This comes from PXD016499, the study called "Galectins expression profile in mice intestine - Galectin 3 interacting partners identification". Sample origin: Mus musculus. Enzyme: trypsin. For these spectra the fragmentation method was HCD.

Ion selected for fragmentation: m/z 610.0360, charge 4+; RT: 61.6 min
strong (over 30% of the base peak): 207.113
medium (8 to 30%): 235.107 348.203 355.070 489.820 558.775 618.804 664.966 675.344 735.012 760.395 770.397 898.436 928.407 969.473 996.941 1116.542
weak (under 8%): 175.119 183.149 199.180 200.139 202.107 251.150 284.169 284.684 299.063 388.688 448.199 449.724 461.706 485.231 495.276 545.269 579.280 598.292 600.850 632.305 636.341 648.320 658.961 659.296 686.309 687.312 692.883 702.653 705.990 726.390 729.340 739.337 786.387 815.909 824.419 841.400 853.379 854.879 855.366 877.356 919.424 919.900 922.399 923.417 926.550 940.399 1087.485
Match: SFPLHFDENSFFAGDKNEAHK
Est. probability: 99%
Formula: C111H153N29O34; Monoisotopic mass: 2436.1135 Da; Mass error: +0.6 ppm; Explained intensity: 51%; Protein match: ERO1-like protein alpha (Ero1a, Q8R180); Position in protein: 349-369; Taxon: Mus musculus; Observed mass: 2436.115 Da; Order not fixed by the main ion series: S1-F2, D7-N9, G14-D15, N17-A19, H20-K21
Peaks accounted for: 207.113 a2 | 235.107 b2 | 251.150 internal-LH | 284.169 y2 | 348.203 internal-PLH | 449.724 y8++ | 558.775 y10++ | 598.292 y5 | 632.305 y11++ | 664.966 y17+++ | 702.653 y18+++ | 726.390 y6 | 735.012 y19+++ | 739.337 internal-PLHFDE | 854.879 y15++ | 898.436 y8 | 919.900 y16-NH3++ | 928.407 y16++ | 969.473 y9 | 996.941 y17++ | 1087.485 b9 | 1116.542 y10